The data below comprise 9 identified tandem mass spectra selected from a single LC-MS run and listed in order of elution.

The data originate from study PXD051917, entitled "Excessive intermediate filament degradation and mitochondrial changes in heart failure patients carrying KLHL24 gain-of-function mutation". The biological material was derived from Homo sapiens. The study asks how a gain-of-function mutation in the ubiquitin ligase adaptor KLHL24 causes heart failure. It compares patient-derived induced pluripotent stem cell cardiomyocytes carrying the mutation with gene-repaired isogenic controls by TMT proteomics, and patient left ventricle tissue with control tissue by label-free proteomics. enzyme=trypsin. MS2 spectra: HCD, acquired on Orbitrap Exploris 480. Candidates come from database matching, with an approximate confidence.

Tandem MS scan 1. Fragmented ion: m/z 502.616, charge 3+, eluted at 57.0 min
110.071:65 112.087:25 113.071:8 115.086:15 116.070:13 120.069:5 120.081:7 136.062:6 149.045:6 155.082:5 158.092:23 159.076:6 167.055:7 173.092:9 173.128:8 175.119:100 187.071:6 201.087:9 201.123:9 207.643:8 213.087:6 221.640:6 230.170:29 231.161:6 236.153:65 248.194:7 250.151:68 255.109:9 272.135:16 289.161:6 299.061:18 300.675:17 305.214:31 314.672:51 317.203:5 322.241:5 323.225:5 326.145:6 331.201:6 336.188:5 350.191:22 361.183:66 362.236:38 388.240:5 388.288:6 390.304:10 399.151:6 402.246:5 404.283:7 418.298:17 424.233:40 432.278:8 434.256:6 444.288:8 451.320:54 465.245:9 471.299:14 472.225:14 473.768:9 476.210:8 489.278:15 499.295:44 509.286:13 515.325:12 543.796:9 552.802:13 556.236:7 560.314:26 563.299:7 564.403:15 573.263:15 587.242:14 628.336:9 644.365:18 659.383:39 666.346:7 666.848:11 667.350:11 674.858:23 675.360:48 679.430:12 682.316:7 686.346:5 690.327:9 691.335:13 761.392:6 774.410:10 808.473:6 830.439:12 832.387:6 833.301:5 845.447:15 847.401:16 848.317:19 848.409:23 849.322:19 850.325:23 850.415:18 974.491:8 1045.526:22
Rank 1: (tmtpro)-RAEADVASLNR (prob. 99%)
Modifications: a TMTpro tag on the N-terminus
Backbone bonds with an ion: 10 of 10
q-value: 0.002
Precursor neutral mass: 1504.826 Da
Termini: one end was not made by the enzyme
Order not fixed by the main ion series: none
Explained peaks:
- 175.12: y1
- 289.16: y2
- 402.25: y3
- 489.28: y4
- 560.31: y5
- 659.38: y6
- 774.41: y7
- 845.45: y8
- 974.49: y9
- 1045.53: y10
- 231.16: b1^2
- 331.20: b3^2
- 424.23: b5^2
- 473.77: b6^2
- 509.29: b7^2
- 552.80: b8^2
- 158.09: y1-17
- 272.14: y2-17
- 515.33: b2-17
- 644.37: b3-17
- 830.44: b5-17
- 543.80: b8-18^2
- 112.09: R-17 immonium
- 305.21: tag ion

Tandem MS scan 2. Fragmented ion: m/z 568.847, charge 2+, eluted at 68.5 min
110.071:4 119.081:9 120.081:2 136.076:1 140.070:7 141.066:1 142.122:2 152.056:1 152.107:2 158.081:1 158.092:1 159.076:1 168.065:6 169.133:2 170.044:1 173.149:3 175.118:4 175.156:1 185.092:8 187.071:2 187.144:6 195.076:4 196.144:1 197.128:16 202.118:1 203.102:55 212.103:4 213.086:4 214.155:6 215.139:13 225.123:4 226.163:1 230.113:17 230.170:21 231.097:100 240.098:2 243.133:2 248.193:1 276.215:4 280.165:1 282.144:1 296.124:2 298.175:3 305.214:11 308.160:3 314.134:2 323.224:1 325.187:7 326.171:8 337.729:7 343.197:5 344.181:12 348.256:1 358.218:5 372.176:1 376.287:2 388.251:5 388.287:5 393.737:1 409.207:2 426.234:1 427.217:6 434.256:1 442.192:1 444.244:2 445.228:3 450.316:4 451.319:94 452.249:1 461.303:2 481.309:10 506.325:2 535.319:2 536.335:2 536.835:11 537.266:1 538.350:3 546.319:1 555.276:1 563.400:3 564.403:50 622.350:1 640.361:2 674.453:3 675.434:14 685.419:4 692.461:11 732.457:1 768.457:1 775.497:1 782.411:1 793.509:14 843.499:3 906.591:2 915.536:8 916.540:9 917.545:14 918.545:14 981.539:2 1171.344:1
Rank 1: TELTQIK(tmtpro) (prob. 98%)
Modifications: a TMTpro tag on K7
Backbone bonds with an ion: 5 of 6
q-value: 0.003
Precursor neutral mass: 1135.679 Da
Order not fixed by the main ion series: T1-E2
Explained peaks:
- 451.32: y1
- 564.40: y2
- 692.46: y3
- 793.51: y4
- 906.59: y5
- 231.10: b2
- 344.18: b3
- 445.23: b4
- 674.45: y3-18
- 675.43: y3-17
- 775.50: y4-18
- 388.25: y4-18^2
- 213.09: b2-18
- 326.17: b3-18
- 427.22: b4-18
- 555.28: b5-18
- 203.10: a2
- 187.14: internal-LT-28
- 197.13: internal-LT-18
- 202.12: internal-TQ-28
- 212.10: internal-TQ-18
- 215.14: internal-LT
- 225.12: internal-EL-18
- 230.11: internal-TQ
- 243.13: internal-EL
- 325.19: internal-LTQ-18
- 343.20: internal-LTQ
- 305.21: tag ion

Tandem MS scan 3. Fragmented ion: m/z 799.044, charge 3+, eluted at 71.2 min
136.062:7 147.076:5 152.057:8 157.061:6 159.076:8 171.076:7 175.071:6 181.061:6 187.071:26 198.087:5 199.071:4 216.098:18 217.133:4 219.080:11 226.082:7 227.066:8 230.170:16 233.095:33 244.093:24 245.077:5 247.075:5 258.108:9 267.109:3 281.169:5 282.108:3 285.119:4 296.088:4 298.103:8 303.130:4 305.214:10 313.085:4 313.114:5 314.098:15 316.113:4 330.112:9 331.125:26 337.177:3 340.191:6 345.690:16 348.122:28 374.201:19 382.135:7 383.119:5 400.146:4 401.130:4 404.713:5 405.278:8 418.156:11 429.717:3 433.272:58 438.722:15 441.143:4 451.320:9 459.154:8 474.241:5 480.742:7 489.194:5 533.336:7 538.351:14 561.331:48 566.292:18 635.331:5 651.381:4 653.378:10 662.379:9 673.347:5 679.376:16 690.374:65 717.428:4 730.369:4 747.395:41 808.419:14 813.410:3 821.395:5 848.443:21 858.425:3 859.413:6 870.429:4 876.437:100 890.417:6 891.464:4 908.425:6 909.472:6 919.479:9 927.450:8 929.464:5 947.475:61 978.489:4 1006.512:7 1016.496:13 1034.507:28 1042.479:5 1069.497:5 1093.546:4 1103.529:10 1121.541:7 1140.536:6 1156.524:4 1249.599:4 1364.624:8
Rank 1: (tmtpro)-TC(cam)IETC(cam)AVNN(deam)GGC(cam)DSK(tmtpro) (prob. 90%)
Modifications: a TMTpro tag on the N-terminus, carbamidomethylation on C2, carbamidomethylation on C6, deamidation on N10, carbamidomethylation on C13 and a TMTpro tag on K16
Backbone bonds with an ion: 14 of 15
Precursor neutral mass: 2394.110 Da
Order not fixed by the main ion series: T1-C2
Explained peaks:
- 451.32: y1
- 538.35: y2
- 653.38: y3
- 813.41: y4
- 870.43: y5
- 927.45: y6
- 1042.48: y7
- 1156.52: y8
- 566.29: b2
- 679.38: b3
- 808.42: b4
- 909.47: b5
- 1069.50: b6
- 1140.54: b7
- 891.46: b5-18
- 651.38: a3
- 305.21: tag ion

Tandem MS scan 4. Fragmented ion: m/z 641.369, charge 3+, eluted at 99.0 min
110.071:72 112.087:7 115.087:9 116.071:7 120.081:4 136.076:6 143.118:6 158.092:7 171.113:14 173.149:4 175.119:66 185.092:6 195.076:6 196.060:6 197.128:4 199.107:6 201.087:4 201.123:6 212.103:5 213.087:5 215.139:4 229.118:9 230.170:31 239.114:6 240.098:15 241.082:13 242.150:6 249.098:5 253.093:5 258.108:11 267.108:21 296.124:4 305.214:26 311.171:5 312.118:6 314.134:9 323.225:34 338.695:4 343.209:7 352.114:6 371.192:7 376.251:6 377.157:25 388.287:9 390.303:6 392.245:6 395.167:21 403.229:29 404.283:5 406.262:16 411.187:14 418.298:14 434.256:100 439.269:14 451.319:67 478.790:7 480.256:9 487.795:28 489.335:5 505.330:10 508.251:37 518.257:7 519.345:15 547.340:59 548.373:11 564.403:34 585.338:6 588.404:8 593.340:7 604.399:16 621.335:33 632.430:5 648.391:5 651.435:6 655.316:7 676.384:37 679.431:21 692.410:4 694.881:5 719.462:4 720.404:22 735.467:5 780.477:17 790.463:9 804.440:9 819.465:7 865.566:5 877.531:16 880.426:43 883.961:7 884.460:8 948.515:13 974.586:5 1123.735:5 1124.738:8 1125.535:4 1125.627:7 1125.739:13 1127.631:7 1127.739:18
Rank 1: HEQILVLDPPTDLK(tmtpro) (prob. 99%)
Modifications: a TMTpro tag on K14
Backbone bonds with an ion: 11 of 13
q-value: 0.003
Precursor neutral mass: 1921.085 Da
Order not fixed by the main ion series: H1-E2, L7-D8
Explained peaks:
- 451.32: y1
- 564.40: y2
- 679.43: y3
- 780.48: y4
- 877.53: y5
- 439.27: y5^2
- 974.59: y6
- 487.80: y6^2
- 267.11: b2
- 395.17: b3
- 508.25: b4
- 621.34: b5
- 311.17: b5^2
- 720.40: b6
- 948.52: b8
- 478.79: y6-18^2
- 593.34: y8-17^2
- 249.10: b2-18
- 377.16: b3-18
- 239.11: a2
- 480.26: a4
- 692.41: a6
- 296.12: internal-PTD-18
- 314.13: internal-PTD
- 371.19: internal-EQI
- 411.19: internal-DPPT
- 110.07: H immonium
- 305.21: tag ion

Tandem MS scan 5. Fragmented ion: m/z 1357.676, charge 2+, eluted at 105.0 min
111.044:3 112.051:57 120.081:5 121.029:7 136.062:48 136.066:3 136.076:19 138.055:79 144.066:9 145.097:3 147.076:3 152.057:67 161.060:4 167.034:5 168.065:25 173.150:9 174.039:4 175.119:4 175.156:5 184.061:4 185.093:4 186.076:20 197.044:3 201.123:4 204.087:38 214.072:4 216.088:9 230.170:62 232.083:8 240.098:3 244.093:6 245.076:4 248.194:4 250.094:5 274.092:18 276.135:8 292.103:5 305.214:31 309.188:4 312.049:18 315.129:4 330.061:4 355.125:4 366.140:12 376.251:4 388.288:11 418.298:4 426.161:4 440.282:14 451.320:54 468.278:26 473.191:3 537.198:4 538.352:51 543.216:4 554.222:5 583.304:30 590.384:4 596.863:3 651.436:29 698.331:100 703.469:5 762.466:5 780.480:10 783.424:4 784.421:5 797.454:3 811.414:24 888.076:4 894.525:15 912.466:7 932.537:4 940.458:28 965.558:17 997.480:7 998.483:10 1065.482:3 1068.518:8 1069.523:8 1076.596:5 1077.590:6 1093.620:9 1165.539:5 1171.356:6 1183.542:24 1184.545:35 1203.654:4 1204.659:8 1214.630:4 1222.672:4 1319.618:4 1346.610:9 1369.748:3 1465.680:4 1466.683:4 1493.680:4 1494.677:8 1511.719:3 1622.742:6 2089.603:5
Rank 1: (tmtpro)-YDDIEGAN(deam)YFQQANELSK(tmtpro) (prob. 99%)
Modifications: a TMTpro tag on the N-terminus, deamidation on N8 and a TMTpro tag on K18
Backbone bonds with an ion: 17 of 17
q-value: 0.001
Precursor neutral mass: 2713.337 Da
Order not fixed by the main ion series: none
Explained peaks:
- 451.32: y1
- 538.35: y2
- 651.44: y3
- 780.48: y4
- 894.53: y5
- 965.56: y6
- 1093.62: y7
- 468.28: b1
- 583.30: b2
- 698.33: b3
- 811.41: b4
- 940.46: b5
- 997.48: b6
- 1068.52: b7
- 1183.54: b8
- 1346.61: b9
- 1493.68: b10
- 762.47: y4-18
- 1076.60: y7-17
- 1203.65: y8-18
- 1204.66: y8-17
- 1165.54: b8-18
- 440.28: a1
- 783.42: a4
- 912.47: a5
- 1465.68: a10
- 244.09: internal-GAN(deam)
- 315.13: internal-ANE
- 473.19: internal-DDIE
- 554.22: internal-N(deam)YFQ
- 120.08: F immonium
- 136.08: Y immonium
- 305.21: tag ion
- 1069.52: b7+i
- 1077.59: y7-17+i
- 1184.55: b8+i
- 1466.68: a10+i

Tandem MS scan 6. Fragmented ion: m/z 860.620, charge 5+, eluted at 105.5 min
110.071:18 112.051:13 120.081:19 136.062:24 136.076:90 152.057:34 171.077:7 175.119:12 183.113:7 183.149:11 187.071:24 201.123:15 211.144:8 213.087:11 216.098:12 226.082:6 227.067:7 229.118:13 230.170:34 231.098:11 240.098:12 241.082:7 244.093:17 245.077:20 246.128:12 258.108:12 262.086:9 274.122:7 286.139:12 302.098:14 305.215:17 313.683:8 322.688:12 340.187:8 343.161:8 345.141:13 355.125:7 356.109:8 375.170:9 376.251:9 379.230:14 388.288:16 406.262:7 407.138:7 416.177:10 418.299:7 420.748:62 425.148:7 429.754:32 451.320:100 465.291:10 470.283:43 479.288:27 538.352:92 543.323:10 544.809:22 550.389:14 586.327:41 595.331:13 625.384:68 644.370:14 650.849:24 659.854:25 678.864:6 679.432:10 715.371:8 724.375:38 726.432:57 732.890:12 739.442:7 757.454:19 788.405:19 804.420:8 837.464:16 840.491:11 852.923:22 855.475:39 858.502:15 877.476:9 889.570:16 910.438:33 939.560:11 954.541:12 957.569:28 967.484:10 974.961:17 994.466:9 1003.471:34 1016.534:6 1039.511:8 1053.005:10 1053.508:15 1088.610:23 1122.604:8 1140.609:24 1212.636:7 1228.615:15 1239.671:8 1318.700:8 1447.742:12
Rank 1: (tmtpro)-THTLTVMTEEQEDEGVYTC(cam)IATNEVGEVETSSK(tmtpro) selected as M+3 (prob. 95%)
Modifications: a TMTpro tag on the N-terminus, carbamidomethylation on C19 and a TMTpro tag on K33
Backbone bonds with an ion: 24 of 32
Precursor neutral mass: 4298.064 Da (M+3 peak)
Order not fixed by the main ion series: Y17-E24, G26-E27
Explained peaks:
- 451.32: y1
- 538.35: y2
- 625.38: y3
- 726.43: y4
- 855.48: y5
- 954.54: y6
- 1140.61: y8
- 1239.67: y9
- 406.26: b1
- 543.32: b2
- 644.37: b3
- 322.69: b3^2
- 757.45: b4
- 379.23: b4^2
- 858.50: b5
- 429.75: b5^2
- 957.57: b6
- 479.29: b6^2
- 1088.61: b7
- 544.81: b7^2
- 595.33: b8^2
- 1318.70: b9
- 659.85: b9^2
- 1447.74: b10
- 724.38: b10^2
- 788.41: b11^2
- 852.92: b12^2
- 910.44: b13^2
- 974.96: b14^2
- 1003.47: b15^2
- 1053.01: b16^2
- 837.46: y5-18
- 1122.60: y8-18
- 313.68: b3-18^2
- 739.44: b4-18
- 840.49: b5-18
- 420.75: b5-18^2
- 939.56: b6-18
- 470.28: b6-18^2
- 586.33: b8-18^2
- 650.85: b9-18^2
- 715.37: b10-18^2
- 994.47: b15-18^2
- 183.11: internal-TV-18
- 187.07: internal-EG
- 201.12: internal-TV
- 213.09: internal-TE-18
- 216.10: internal-TN
- 226.08: internal-NE-18
- 227.07: internal-ED-18
- 229.12: internal-EV
- 231.10: internal-TE
- 240.10: internal-EQ-18
- 244.09: internal-NE
- 245.08: internal-ED
- 246.13: internal-C(cam)I-28
- 258.11: internal-EQ
- 262.09: internal-TC(cam)
- 274.12: internal-C(cam)I
- 286.14: internal-EGV
- 302.10: internal-DEG
- 343.16: internal-NEV
- 345.14: internal-TNE
- 375.17: internal-TC(cam)I
- 407.14: internal-YTC(cam)-18
- 416.18: internal-ATNE
- 425.15: internal-YTC(cam)
- 110.07: H immonium
- 136.08: Y immonium
- 305.22: tag ion
- 1053.51: b16^2+i

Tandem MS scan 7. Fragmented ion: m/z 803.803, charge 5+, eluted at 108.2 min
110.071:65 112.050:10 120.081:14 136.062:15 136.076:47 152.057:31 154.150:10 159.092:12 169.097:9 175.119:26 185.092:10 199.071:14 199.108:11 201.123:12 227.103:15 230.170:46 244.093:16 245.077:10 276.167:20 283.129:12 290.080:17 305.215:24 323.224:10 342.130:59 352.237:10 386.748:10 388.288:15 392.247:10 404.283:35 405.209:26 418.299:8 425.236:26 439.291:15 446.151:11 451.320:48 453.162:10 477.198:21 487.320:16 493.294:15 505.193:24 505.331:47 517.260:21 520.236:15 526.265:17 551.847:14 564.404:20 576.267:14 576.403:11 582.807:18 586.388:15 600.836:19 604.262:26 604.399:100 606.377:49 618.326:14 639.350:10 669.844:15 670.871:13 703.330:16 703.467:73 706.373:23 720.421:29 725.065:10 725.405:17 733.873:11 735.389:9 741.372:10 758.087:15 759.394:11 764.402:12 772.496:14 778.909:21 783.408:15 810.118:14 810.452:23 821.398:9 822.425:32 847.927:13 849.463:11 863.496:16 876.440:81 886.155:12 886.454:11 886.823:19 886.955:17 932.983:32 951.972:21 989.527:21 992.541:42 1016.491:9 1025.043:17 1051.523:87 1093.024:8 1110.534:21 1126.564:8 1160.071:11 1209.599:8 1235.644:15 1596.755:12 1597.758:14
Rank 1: (tmtpro)-VTVVC(cam)EPEDYVVVSTEMQSSESK(tmtpro)DTSLETR selected as M+2 (prob. 99%)
Modifications: a TMTpro tag on the N-terminus, carbamidomethylation on C5 and a TMTpro tag on K23
Backbone bonds with an ion: 21 of 29
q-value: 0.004
Precursor neutral mass: 4013.979 Da (M+2 peak)
Order not fixed by the main ion series: P7-V11, S14-T15, S22-K23, T25-L27
Explained peaks:
- 175.12: y1
- 276.17: y2
- 405.21: y3
- 706.37: y6
- 821.40: y7
- 670.87: y9^2
- 735.39: y10^2
- 778.91: y11^2
- 822.43: y12^2
- 886.45: y13^2
- 951.97: y14^2
- 1016.49: y15^2
- 1110.53: y17^2
- 1160.07: y18^2
- 1209.60: y19^2
- 404.28: b1
- 505.33: b2
- 604.40: b3
- 703.47: b4
- 863.50: b5
- 992.54: b6
- 487.32: b2-18
- 586.39: b3-18
- 576.40: a3
- 342.13: internal-PED
- 505.19: internal-PEDY
- 604.26: internal-PEDYV
- 703.33: internal-PEDYVV
- 136.08: Y immonium
- 305.22: tag ion
- 886.96: y13^2+i

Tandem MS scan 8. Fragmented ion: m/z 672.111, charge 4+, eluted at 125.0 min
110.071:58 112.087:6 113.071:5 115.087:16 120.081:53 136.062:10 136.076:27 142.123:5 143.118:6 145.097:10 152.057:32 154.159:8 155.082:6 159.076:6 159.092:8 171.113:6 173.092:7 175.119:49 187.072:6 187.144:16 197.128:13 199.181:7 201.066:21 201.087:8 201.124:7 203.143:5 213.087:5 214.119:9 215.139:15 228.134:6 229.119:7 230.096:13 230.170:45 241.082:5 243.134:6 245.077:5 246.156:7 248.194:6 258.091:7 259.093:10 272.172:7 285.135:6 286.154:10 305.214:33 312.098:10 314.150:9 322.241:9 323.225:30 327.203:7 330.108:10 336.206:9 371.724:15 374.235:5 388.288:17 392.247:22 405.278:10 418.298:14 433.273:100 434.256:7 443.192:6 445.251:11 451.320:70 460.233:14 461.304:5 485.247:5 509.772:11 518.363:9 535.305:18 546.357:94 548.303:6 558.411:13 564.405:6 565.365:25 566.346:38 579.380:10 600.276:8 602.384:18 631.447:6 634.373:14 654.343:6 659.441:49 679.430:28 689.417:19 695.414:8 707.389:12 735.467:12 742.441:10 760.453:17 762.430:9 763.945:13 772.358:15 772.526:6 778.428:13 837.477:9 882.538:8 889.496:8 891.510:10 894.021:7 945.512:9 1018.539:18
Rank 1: (tmtpro)-SPLSAEELMTIEDEGVLDK(tmtpro) selected as M+1 (prob. 99%)
Modifications: a TMTpro tag on the N-terminus and a TMTpro tag on K19
Backbone bonds with an ion: 9 of 18
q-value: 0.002
Precursor neutral mass: 2684.415 Da (M+1 peak)
Order not fixed by the main ion series: P2-L3, L8-V16
Explained peaks:
- 451.32: y1
- 566.35: y2
- 679.43: y3
- 392.25: b1
- 602.38: b3
- 689.42: b4
- 760.45: b5
- 889.50: b6
- 1018.54: b7
- 742.44: b5-18
- 461.30: a2
- 305.21: tag ion

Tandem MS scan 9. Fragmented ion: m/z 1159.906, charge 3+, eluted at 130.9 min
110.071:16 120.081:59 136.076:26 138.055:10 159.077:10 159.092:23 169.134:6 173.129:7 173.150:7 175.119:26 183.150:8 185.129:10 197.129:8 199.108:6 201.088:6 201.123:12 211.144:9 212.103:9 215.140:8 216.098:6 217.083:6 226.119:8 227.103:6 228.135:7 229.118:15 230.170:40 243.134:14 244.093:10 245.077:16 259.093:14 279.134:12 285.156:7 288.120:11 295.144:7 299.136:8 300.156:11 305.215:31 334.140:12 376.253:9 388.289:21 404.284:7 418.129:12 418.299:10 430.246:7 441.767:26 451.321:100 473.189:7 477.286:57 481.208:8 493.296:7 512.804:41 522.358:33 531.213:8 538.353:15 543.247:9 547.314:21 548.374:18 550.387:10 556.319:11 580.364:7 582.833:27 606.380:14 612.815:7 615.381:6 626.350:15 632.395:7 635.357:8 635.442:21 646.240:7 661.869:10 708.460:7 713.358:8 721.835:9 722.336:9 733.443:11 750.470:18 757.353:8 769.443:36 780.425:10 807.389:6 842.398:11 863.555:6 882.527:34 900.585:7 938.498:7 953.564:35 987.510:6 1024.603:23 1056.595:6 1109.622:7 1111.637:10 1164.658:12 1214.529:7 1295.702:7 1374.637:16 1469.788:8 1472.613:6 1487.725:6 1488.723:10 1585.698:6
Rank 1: (tmtpro)-S(ph)LQENEEEEIGNLELAWDMLDLAK(tmtpro) (prob. 85%)
Modifications: a TMTpro tag on the N-terminus, phosphorylation on S1 and a TMTpro tag on K24
Backbone bonds with an ion: 12 of 23
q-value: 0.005
Precursor neutral mass: 3476.696 Da
Order not fixed by the main ion series: S1-Q3, N5-E7, G11-A16, D18-M19
Explained peaks:
- 451.32: y1
- 522.36: y2
- 635.44: y3
- 750.47: y4
- 863.56: y5
- 1109.62: y7
- 1295.70: y8
- 713.36: b3
- 842.40: b4
- 1214.53: b7
- 1472.61: b9
- 1585.70: b10
- 733.44: y4-17
- 938.50: y14-17^2
- 615.38: b3-98
- 987.51: b6-98
- 1374.64: b9-98
- 1487.73: b10-98
- 285.16: internal-IGN
- 300.16: internal-EIG
- 159.09: W immonium
- 305.22: tag ion
- 1488.72: b10-98+i